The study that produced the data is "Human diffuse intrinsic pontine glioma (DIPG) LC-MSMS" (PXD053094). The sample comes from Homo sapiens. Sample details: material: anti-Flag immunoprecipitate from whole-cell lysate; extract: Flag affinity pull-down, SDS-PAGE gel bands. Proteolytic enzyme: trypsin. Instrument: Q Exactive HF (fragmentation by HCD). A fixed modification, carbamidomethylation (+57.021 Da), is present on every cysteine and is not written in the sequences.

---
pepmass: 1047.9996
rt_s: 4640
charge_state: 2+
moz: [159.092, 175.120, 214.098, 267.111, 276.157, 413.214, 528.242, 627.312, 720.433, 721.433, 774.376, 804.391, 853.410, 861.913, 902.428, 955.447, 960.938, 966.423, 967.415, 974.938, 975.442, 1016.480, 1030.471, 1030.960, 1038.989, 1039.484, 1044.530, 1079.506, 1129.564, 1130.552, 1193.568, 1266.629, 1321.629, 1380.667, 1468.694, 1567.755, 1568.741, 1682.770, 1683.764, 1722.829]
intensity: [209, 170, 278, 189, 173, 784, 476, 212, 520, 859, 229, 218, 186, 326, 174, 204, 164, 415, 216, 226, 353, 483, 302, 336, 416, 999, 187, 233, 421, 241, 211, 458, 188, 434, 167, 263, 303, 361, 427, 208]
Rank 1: WWDNLNHLNQFVDHEK (firm)
Matched intensity: 71%
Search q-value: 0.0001
Protein match: Isopentenyl-diphosphate Delta-isomerase 1 (IDI1, Q13907)
Residues: 208-223
Species: Homo sapiens
Precursor neutral mass: 2093.985 Da
Residues whose order the peaks leave open: N4-L5
Ions assigned:
- imm W, 159.09
- int. HE, 267.11
- y2, 276.16
- y3, 413.21
- y4, 528.24
- y5, 627.31
- y6, 774.38
- y13²⁺, 804.39
- y14-NH3²⁺, 853.41
- y14²⁺, 861.91
- y7, 902.43
- b7, 966.42
- b15²⁺, 974.94
- b15²⁺ 13C, 975.44
- y8, 1016.48
- precursor-H2O²⁺, 1038.99
- precursor-NH3²⁺, 1039.48
- b8, 1079.51
- y9, 1129.56
- b9, 1193.57
- y10, 1266.63
- b10, 1321.63
- y11, 1380.67
- b11, 1468.69
- b12, 1567.76
- b13, 1682.77
- b13 13C, 1683.76
- y14, 1722.83